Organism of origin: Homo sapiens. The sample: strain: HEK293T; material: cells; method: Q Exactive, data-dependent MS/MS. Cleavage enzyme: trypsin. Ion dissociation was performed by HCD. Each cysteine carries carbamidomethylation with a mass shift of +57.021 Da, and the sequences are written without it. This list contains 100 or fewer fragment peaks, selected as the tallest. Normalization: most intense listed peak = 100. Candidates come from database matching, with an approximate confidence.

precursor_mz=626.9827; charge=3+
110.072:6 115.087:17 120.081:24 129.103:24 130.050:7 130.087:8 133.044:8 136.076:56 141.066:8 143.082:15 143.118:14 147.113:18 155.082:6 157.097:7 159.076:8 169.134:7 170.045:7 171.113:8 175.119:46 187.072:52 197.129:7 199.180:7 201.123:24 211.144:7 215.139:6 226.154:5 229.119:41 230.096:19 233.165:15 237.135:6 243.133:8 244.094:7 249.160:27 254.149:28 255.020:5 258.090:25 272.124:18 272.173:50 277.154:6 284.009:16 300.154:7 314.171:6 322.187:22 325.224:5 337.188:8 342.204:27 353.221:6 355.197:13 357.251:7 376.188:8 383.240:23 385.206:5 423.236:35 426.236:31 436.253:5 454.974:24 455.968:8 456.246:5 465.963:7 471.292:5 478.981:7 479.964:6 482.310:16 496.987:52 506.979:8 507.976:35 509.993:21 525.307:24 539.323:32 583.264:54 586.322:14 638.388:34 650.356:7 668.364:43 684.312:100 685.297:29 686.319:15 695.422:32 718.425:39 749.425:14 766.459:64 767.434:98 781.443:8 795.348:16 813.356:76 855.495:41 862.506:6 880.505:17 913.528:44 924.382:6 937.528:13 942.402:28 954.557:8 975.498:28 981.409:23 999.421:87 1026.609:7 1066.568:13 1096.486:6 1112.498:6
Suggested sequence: VPGVTAIELGEETCTFR (prob. 99%)
Chemical formula: C81H131N21O28S
Calculated mass: 1877.9193 Da
Bond coverage: 14 of 16
Protein's organism: Homo sapiens
Observed mass: 1877.926 Da
Stretches of unproven order: V1-P2, T5-A6
Fragment matches: 120.081 [immonium F], 133.044 [immonium C(cam)], 169.134 [a(2)], 175.119 [y(1)], 197.129 [b(2)], 226.154 [a(3)], 254.149 [b(3)], 300.154 [int(ELG)], 314.171 [int(AIE)], 322.187 [y(2)], 325.224 [a(4)], 353.221 [b(4)], 355.197 [int(PGVT)], 423.236 [y(3)], 426.236 [int(PGVTA)], 436.253 [b(5)-H2O], 525.307 [b(6)], 539.323 [int(PGVTAI)], 583.264 [y(4)], 638.388 [b(7)], 684.312 [y(5)], 749.425 [b(8)-H2O], 767.434 [b(8)], 795.348 [y(6)-H2O], 813.356 [y(6)], 862.506 [b(9)-H2O], 880.505 [b(9)], 924.382 [y(7)-H2O], 937.528 [b(10)], 942.402 [y(7)], 981.409 [y(8)-H2O], 999.421 [y(8)], 1066.568 [b(11)], 1112.498 [y(9)]